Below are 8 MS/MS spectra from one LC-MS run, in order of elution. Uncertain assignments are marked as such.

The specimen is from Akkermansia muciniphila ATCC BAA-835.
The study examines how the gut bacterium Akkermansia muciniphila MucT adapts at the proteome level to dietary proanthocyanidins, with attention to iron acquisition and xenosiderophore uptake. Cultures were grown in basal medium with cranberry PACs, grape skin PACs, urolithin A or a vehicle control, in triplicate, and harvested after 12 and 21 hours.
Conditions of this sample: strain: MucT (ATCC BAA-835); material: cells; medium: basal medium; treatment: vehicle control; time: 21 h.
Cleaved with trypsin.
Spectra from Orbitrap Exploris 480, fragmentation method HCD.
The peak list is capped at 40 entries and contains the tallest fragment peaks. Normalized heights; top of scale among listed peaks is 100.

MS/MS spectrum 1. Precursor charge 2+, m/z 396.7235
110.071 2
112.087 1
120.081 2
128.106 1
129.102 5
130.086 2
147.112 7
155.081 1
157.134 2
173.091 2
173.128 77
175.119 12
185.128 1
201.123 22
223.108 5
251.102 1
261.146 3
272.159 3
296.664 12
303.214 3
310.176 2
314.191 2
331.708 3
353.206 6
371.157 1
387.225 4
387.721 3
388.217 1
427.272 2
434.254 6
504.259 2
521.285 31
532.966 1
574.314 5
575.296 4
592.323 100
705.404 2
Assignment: SLASMKR - 99%
Theoretical neutral mass: 791.4324 Da; Precursor neutral mass: 791.432 Da; Cleavage: one end was not made by the enzyme
What each peak is: 112.09 immonium R-NH3, 157.13 internal LA-CO, 173.13 a_2, 175.12 y_1, 185.13 internal LA, 201.12 b_2, 261.15 y_4++, 272.16 b_3, 296.66 y_5++, 303.21 y_2, 353.21 y_6++, 387.72 parent-H2O++, 434.25 y_3, 504.26 y_4-NH3, 521.29 y_4, 574.31 y_5-H2O, 575.30 y_5-NH3, 592.32 y_5, 705.40 y_6

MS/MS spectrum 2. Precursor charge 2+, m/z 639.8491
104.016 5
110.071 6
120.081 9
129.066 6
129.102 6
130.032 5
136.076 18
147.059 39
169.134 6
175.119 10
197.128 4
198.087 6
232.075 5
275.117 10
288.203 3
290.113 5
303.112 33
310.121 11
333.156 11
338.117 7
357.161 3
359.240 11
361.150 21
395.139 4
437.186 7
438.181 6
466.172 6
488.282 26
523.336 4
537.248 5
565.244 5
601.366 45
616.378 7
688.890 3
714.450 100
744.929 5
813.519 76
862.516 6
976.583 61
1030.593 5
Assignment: AGC[Propionamide]YVLIEALR - 90%
Theoretical neutral mass: 1277.6802 Da; Precursor neutral mass: 1277.684 Da
What each peak is: 129.07 b_2, 136.08 immonium Y, 175.12 y_1, 232.08 internal GC[Propionamide], 275.12 a_3, 288.20 y_2, 303.11 b_3, 310.12 internal C[Propionamide]Y-CO, 338.12 internal C[Propionamide]Y, 359.24 y_3, 395.14 internal GC[Propionamide]Y, 437.19 internal C[Propionamide]YV, 438.18 a_4, 466.17 b_4, 488.28 y_4, 537.25 a_5, 565.24 b_5, 601.37 y_5, 714.45 y_6, 813.52 y_7, 976.58 y_8

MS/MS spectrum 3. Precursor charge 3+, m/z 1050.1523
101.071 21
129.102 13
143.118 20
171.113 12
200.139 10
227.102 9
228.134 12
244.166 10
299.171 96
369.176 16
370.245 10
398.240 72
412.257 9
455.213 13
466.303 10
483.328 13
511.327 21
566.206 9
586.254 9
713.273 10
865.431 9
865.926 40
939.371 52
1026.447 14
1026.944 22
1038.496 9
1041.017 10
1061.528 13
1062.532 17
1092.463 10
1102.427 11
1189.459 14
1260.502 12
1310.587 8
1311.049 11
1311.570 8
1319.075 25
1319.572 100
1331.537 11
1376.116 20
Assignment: GIQVLPEVEMPGHNM[Oxidation]ALAASYPEFCCN[Ammonia-loss]TK - 15%; else GIQVLPEVEMPGHN[Ammonia-loss]M[Oxidation]ALAASYPEFCCNTK - 15%; else something else - 70%
The fragments leave the site open.
Precursor neutral mass: 3147.435 Da
What each peak is for the first candidate: 101.07 immonium Q, 129.10 y_1-H2O, 143.12 a_2, 171.11 b_2, 200.14 internal QV-CO, 227.10 internal PE, 228.13 internal QV, 299.17 b_3, 370.25 a_4, 398.24 b_4, 455.21 internal PEVE, 483.33 a_5, 511.33 b_5, 586.25 internal PEVEM, 1026.94 y_19++, 1092.46 y_20++, 1310.59 y_24-H2O++, 1311.05 y_24-NH3++, 1319.57 y_24++, 1376.12 y_25++

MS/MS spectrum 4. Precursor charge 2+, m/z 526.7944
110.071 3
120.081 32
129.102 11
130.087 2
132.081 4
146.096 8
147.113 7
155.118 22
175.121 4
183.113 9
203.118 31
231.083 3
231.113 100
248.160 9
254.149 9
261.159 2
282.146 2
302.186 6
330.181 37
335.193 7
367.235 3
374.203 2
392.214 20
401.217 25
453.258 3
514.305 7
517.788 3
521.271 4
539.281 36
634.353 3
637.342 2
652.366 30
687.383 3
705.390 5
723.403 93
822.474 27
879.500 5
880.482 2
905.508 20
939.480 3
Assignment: [Delta:H(2)C(2)]-FGVALFGSTK - 80%; else something else - 20%
Precursor neutral mass: 1051.574 Da
What each peak is: 120.08 immonium F, 129.10 y_1-H2O, 130.09 y_1-NH3, 146.10 a_1, 147.11 y_1, 203.12 a_2, 231.11 b_2, 248.16 y_2, 261.16 internal LF, 302.19 a_3, 330.18 b_3, 335.19 y_3, 374.20 y_4-H2O, 392.21 y_4, 401.22 b_4, 514.31 b_5, 517.79 parent-H2O++, 521.27 y_5-H2O, 539.28 y_5, 634.35 y_6-H2O, 652.37 y_6, 705.39 y_7-H2O, 723.40 y_7, 822.47 y_8, 879.50 y_9

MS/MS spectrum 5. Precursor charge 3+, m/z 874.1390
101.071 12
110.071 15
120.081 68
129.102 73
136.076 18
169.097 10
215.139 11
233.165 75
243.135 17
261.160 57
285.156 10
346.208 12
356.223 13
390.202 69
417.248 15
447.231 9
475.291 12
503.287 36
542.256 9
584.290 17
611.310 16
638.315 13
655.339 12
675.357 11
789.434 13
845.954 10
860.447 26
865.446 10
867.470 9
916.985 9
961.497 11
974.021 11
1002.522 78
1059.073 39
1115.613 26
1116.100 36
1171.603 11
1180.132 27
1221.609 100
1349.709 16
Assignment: FLELLGNLAADLKPYGDTSALAAQK at M+1 - 99%
Theoretical neutral mass: 2618.3956 Da; Precursor neutral mass: 2619.395 Da (M+1 peak)
What each peak is: 101.07 immonium Q, 120.08 immonium F, 129.10 y_1-H2O, 136.08 immonium Y, 215.14 internal LE-CO, 233.17 a_2, 243.14 internal LE, 261.16 b_2, 285.16 internal LGN, 346.21 y_3, 390.20 b_3, 417.25 y_4, 475.29 a_4, 503.29 b_4, 611.31 y_12++, 675.36 y_13++, 860.45 y_17++, 916.99 y_18++, 961.50 y_10, 974.02 y_19++, 1002.52 y_20++, 1059.07 y_21++, 1115.61 y_22++, 1171.60 y_23-NH3++, 1180.13 y_23++, 1221.61 y_12, 1349.71 y_13

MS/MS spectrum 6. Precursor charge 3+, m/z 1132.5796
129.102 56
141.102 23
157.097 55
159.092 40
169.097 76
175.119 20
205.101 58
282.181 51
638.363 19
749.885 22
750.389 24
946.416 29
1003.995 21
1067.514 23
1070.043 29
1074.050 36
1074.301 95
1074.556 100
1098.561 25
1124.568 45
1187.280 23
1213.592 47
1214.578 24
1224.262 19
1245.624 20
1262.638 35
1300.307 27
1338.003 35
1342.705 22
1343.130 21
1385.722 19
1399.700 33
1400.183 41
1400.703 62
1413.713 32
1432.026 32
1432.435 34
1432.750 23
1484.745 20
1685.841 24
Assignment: AGNVGLTVAKTDGQWLVAEASLDSMLEAYTKR at M+1 - 40%; else AGN[Deamidated]VGLTVAKTDGQWLVAEASLDSMLEAYTKR - 15%; else something else - 45%
Precursor neutral mass: 3394.717 Da (M+1 peak)
What each peak is for the first candidate: 159.09 immonium W, 175.12 y_1, 638.36 y_5, 749.89 b_15++, 750.39 b_15++ 13C, 1098.56 y_9, 1213.59 y_10, 1413.71 y_12, 1484.75 y_13

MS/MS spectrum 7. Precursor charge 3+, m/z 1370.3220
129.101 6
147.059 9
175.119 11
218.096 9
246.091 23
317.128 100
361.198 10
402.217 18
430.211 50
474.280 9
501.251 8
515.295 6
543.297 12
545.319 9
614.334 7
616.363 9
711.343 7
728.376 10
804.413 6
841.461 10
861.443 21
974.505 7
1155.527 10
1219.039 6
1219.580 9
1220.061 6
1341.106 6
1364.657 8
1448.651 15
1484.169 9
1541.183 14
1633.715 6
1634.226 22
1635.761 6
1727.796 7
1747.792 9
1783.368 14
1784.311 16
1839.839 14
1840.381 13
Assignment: C[Propionamide]AAIIANLWNASQNEKPIGCSTIGSSEACMLGGMAALWR - 40%; else something else - 60%
Precursor neutral mass: 4107.944 Da
What each peak is: 147.06 a_1, 175.12 y_1, 218.10 a_2, 246.09 b_2, 317.13 b_3, 361.20 y_2, 402.22 a_4, 430.21 b_4, 474.28 y_3, 543.30 b_5, 545.32 y_4, 614.33 b_6, 616.36 y_5, 711.34 b_7-NH3, 728.38 b_7, 804.41 y_7, 841.46 b_8, 861.44 y_8, 1364.66 parent-NH3+++, 1840.38 y_35++

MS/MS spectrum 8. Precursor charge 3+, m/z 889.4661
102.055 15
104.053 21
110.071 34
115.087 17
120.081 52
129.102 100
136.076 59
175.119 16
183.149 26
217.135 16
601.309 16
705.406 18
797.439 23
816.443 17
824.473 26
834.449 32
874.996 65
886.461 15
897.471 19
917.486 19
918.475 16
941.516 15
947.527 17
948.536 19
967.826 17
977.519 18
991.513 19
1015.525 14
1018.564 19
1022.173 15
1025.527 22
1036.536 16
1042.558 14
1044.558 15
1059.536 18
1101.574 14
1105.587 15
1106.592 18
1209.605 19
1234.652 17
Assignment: ILNRFGDTPEGMVESAIEFAQIAR at M+2 - 90%
Theoretical neutral mass: 2663.3377 Da; Precursor neutral mass: 2665.376 Da (M+2 peak)
What each peak is: 102.06 immonium E, 104.05 immonium M, 120.08 immonium F, 175.12 y_1, 705.41 y_6, 816.44 b_7, 834.45 y_7, 917.49 b_8, 947.53 y_8, 948.54 y_8 13C, 1018.56 y_9, 1105.59 y_10, 1106.59 y_10 13C, 1234.65 y_11